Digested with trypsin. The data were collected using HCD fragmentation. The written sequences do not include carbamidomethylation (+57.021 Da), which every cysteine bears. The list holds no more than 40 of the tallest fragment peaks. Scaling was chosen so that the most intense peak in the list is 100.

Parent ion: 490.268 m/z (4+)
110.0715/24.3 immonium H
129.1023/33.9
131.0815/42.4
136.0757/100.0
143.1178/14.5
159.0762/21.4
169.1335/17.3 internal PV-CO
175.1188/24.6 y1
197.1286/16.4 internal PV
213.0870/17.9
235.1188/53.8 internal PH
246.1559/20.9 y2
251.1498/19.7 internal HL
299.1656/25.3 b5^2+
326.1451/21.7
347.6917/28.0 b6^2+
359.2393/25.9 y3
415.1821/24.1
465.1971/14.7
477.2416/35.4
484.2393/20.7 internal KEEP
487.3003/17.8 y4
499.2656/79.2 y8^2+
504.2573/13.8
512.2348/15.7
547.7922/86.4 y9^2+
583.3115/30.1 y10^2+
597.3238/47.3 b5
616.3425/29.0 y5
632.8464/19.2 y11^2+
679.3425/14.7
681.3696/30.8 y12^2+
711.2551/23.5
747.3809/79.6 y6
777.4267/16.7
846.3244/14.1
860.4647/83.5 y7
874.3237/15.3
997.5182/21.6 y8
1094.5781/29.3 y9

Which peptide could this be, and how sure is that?
IKEEPPVAPHLMEQLAR - 98%

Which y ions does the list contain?
y1, y2, y3, y4, y5, y6, y7, y8, y9, y10, y11 and y12.

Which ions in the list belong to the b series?
b5 and b6.